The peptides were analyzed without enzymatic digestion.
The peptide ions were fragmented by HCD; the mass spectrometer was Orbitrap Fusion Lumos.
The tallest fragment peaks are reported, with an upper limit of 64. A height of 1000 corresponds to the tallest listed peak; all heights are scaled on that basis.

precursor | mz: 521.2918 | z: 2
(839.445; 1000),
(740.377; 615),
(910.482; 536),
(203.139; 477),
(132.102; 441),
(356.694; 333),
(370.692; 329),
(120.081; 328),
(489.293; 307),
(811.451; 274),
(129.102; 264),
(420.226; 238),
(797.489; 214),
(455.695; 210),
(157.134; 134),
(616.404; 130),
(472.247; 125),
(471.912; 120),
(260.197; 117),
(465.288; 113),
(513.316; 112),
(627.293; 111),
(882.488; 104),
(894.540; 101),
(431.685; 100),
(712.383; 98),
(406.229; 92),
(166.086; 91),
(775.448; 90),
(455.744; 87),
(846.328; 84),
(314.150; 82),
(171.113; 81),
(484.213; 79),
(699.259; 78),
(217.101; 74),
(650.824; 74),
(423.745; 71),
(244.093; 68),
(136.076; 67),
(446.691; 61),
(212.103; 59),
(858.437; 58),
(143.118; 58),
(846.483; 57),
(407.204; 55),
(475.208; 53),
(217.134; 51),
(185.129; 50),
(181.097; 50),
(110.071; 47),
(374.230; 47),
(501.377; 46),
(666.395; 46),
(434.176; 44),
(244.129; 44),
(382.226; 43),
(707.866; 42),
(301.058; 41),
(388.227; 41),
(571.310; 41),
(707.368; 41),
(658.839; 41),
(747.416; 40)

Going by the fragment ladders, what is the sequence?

The precursor ion (m/z 521.2918, charge 2+) has a neutral mass of 1040.569 Da.

The y ions, taken from the C-terminus, build up from water plus a proton (19.018):
y1 132.102: +113.084 = L/I
y2 203.139: +71.037 = A
y? 797.489: +594.350 = a gap that this step does not resolve
y? 894.540: +97.051 = P
Remainder from the last y ion to MH+: 147.04 = M(+15.99)

With a proton (1.007) as the starting point, the b ladder from the N-terminus reads:
b? 627.293: +626.286 = a gap that this step does not resolve
b? 740.377: +113.084 = L/I
b? 839.445: +99.068 = V
b? 910.482: +71.037 = A
From the final b ion to the whole peptide (MH+ minus water): 113.08 = L/I

Given the precursor mass, the b ion at 627.293 and the y ion at 797.489 break bonds that are 382.20 apart: a gap that this step does not resolve

Partial sequence: M[Oxidation]P[382.20]LVAL. Any L could be I.

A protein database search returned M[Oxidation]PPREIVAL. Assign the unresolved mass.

Gap 382.20 -> PRE (382.196)
The whole peptide comes to 1040.569 Da, against 1040.569 measured.

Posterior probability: 0.99
Marked peaks: 132.102 is y1, 143.118 is internal-VA-CO, 171.113 is internal-VA, 181.097 is b2-CH4SO, 185.129 is y2-H2O, 203.139 is y2, 217.101 is a2, 314.150 is b5(2+), 370.692 is b6(2+), 420.226 is b7(2+), 455.744 is b8(2+), 489.293 is precursor-CH4SO(2+), 627.293 is b5, 666.395 is internal-PREIVA, 712.383 is a6, 740.377 is b6, 775.448 is b7-CH4SO, 797.489 is y7, 811.451 is a7, 839.445 is b7, 846.483 is b8-CH4SO, 882.488 is a8, 894.540 is y8, 910.482 is b8